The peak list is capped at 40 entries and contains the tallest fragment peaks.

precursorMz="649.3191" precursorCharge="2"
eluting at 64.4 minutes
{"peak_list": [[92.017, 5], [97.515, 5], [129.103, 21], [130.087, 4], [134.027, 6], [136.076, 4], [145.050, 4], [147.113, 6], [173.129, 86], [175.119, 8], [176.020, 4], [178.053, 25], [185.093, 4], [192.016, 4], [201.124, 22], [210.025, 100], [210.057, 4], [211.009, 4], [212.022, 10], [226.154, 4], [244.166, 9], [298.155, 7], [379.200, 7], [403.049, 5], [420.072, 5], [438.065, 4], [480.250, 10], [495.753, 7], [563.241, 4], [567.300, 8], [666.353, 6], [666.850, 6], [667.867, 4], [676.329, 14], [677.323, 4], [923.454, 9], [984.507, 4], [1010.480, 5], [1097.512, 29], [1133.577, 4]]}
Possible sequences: {"SISSSENITTMK": 0.99}
PTMs: none
Chemical formula: C52H92N14O22S
Share of listed intensity explained: 41%
Cleavages seen: 6 of 11
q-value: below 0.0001
Peak labels:
* 173.129 = a2
* 1097.512 = y10
* 201.124 = b2
* 129.103 = y1-H2O
* 480.250 = y4
* 923.454 = y8
* 379.200 = y3
* 147.113 = y1
* 1010.480 = y9
* 130.087 = y1-NH3

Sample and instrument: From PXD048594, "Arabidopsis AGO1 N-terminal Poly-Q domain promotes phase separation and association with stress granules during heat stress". Source species: Arabidopsis thaliana. Sample details: material: seedlings, GFP immunoprecipitate. Proteins were subjected to digestion with trypsin. The measurements were made on Q Exactive Plus.